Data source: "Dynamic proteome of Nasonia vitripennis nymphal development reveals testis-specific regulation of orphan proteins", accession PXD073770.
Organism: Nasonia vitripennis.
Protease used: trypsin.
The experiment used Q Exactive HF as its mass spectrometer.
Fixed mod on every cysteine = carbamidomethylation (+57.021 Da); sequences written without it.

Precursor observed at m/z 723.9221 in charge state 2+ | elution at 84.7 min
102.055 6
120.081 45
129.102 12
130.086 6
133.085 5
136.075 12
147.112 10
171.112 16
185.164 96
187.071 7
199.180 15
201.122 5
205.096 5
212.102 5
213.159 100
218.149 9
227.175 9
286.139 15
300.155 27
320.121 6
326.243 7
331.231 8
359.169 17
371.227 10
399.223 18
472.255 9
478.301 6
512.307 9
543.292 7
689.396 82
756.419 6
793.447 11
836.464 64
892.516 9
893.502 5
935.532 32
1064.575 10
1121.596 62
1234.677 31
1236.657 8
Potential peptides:
- VLLGEVFPNFIAK (very strong, 99%)
Modified residues: none | Chemical formula: C71H111N15O17 | Matched intensity: 91% | Bonds covered: 10 of 12 | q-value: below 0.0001 | From protein: 1-Cys peroxiredoxin (100117827, A0A7M7H1T5) | Residues: 2-14 | Species: Nasonia vitripennis | Neutral mass: 1445.830 Da | Residues the ladder does not order: V1-L2, P8-N9
Explained peaks: 102.055 (immonium E); 120.081 (immonium F); 129.102 (y1-H2O); 130.086 (y1-NH3); 147.112 (y1); 171.112 (internal LG); 185.164 (a2); 187.071 (internal GE); 199.180 (internal LL-CO); 201.122 (y2-NH3); 212.102 (internal PN); 213.159 (b2); 218.149 (y2); 227.175 (internal LL); 286.139 (internal GEV); 300.155 (internal LGE); 326.243 (b3); 331.231 (y3); 359.169 (internal FPN); 399.223 (internal LGEV); 472.255 (internal PNFI); 478.301 (y4); 512.307 (b5); 543.292 (internal PNFIA); 689.396 (y6); 836.464 (y7); 935.532 (y8); 1064.575 (y9); 1121.596 (y10); 1234.677 (y11)